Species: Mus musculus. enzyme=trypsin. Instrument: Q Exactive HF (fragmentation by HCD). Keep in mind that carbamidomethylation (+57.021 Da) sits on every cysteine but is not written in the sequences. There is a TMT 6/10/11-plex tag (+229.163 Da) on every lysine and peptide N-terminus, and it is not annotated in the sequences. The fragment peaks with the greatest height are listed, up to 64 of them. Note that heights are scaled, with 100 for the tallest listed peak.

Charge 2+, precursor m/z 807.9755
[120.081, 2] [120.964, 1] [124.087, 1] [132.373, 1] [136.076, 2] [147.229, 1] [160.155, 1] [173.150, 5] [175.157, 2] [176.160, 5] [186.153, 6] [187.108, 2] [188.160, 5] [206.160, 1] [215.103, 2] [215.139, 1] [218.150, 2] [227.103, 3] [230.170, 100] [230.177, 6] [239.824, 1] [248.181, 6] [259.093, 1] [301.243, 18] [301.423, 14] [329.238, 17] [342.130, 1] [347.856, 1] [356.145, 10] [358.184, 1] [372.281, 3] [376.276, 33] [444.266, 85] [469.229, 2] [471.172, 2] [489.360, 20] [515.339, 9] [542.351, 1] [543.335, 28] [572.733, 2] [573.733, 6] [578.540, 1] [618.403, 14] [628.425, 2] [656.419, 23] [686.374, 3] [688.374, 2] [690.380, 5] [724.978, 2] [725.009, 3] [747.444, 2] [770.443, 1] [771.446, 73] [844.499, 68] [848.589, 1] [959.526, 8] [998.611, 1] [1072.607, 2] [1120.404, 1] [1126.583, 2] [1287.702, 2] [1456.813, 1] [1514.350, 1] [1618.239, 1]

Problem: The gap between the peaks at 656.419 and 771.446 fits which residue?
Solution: Spacing 115.027 -> aspartate (D), residue mass 115.027.

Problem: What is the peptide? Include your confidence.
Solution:
  VDVLDPEELK	99%

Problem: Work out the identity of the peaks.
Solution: [(187.108, "int DV-CO"), (215.103, "int DV"), (227.103, "int PE"), (230.170, "whole tag"), (259.093, "int EE"), (301.243, "a1"), (329.238, "b1"), (342.130, "int DPE"), (356.145, "int PEE"), (376.276, "y1"), (444.266, "b2"), (469.229, "int PEEL"), (471.172, "int DPEE"), (489.360, "y2"), (515.339, "a3"), (543.335, "b3"), (618.403, "y3"), (628.425, "a4"), (656.419, "b4"), (747.444, "y4"), (771.446, "b5"), (844.499, "y5"), (959.526, "y6"), (1072.607, "y7"), (1126.583, "b8")]

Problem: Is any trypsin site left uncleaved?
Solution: No.

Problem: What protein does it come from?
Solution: Protein PBDC1 (Pbdc1, Q9D0B6), residues 84 to 93.

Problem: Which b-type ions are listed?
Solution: b1, b2, b3, b4, b5 and b8.

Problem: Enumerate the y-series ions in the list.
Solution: y1, y2, y3, y4, y5, y6 and y7.